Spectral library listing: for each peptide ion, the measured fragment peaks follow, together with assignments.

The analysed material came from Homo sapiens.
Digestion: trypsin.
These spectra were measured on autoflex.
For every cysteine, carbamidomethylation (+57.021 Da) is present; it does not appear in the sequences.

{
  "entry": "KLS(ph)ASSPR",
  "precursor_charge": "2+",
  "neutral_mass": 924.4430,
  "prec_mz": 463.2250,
  "masses": [699.375, 586.292, 414.238, 517.270, 684.267, 405.726, 614.285, 446.234, 727.369, 709.358, 604.300, 807.333, 569.263, 242.186, 405.233, 666.262, 294.182, 392.154, 454.718, 423.245, 454.707, 224.175, 683.351, 568.276, 342.179, 728.386, 359.198, 272.170, 797.348, 556.277, 454.216, 669.371, 671.373, 682.343, 350.192, 301.174, 699.414, 382.251, 424.242, 349.697, 446.199, 409.190, 454.230, 293.192, 681.361, 397.712, 406.723, 414.758, 396.719, 355.247, 654.281, 480.216, 652.330, 655.336, 685.248, 370.213, 479.286, 586.384, 266.180, 618.255, 197.161, 456.226, 557.314, 615.277],
  "heights": [100, 94, 63, 25, 20, 16, 15, 13, 11, 11, 9, 7, 7, 6, 6, 4, 4, 4, 3, 3, 3, 3, 3, 2, 2, 2, 2, 2, 2, 2, 2, 2, 2, 2, 2, 2, 2, 2, 2, 2, 2, 2, 2, 2, 2, 2, 2, 2, 2, 2, 2, 1, 1, 1, 1, 1, 1, 1, 1, 1, 1, 1, 1, 1],
  "ion": ["y(7)-H3PO4", "y(6)-H3PO4", "precursor-H3PO4²⁺", "y(5)", "y(6)", "", "", "y(4)", "", "", "", "", "", "b(2)", "", "y(6)-H2O", "", "b(3)-NH3", "precursor-NH3²⁺", "", "", "b(2)-H2O", "", "", "y(3)-NH3", "", "y(3)", "y(2)", "y(7)", "", "precursor-H2O²⁺", "", "", "", "y(7)-H3PO4²⁺", "", "", "", "", "", "", "b(3)", "", "", "", "", "", "", "", "", "b(6)", "b(4)", "", "", "", "", "", "", "", "", "", "", "", ""]
}
Estimated confidence: high